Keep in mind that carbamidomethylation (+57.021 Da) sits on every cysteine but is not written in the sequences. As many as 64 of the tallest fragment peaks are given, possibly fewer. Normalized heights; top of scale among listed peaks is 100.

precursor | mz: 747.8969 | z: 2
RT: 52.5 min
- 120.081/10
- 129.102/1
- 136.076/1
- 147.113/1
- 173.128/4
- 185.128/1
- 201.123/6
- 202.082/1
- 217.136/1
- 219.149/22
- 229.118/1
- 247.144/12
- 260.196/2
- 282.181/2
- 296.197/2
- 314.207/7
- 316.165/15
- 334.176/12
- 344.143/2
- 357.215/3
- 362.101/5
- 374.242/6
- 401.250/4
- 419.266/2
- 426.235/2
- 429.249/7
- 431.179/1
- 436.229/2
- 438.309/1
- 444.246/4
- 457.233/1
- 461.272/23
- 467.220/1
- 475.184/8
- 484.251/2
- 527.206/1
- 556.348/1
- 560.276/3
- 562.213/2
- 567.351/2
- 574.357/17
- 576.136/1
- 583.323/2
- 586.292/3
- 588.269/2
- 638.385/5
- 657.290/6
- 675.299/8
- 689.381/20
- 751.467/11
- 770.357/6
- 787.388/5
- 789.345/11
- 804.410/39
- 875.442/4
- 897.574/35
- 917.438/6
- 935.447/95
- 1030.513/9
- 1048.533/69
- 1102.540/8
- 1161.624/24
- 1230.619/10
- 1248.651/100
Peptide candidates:
1) FVSLLMDDISNLK, 99%
Modifications: none | Precursor error: -0.5 ppm | Intensity explained: 78% | Backbone bonds with an ion: 11 of 12 | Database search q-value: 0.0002 | Source protein: ACT domain-containing protein (PPAR00522_LOCUS12570, A0A7S0V0Y4) | Protein positions: 180-192 | Precursor neutral mass: 1493.779 Da
Peaks accounted for: 1248.65 [y11]; 935.45 [y8]; 1048.53 [y9]; 804.41 [y7]; 1161.62 [y10]; 461.27 [y4]; 219.15 [a2]; 689.38 [y6]; 574.36 [y5]; 316.17 [b3-18]; 247.14 [b2]; 334.18 [b3]; 120.08 [imm F]; 475.18 [int LMDD]; 429.25 [b4-18]; 314.21 [int SLL]; 374.24 [y3]; 201.12 [int SL]; 917.44 [y8-18]; 787.39 [y7-17]; 362.10 [int MDD]; 444.25 [y4-17]; 173.13 [int SL-28]; 357.22 [y3-17]; 260.20 [y2]; 344.14 [int DDI]; 296.20 [int SLL-18]; 147.11 [y1]; 129.10 [y1-18]; 202.08 [int SN]; 556.35 [y5-18]; 229.12 [int DI]; 431.18 [int DDIS]

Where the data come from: The sample derives from Polytomella sp. SAG 198.80. Sample details: strain: SAG 198.80; material: cells; medium: HAP medium with acetate (1 gC/L); time: exponential growth phase. Cleaved with trypsin. MS/MS acquired on Q Exactive HF.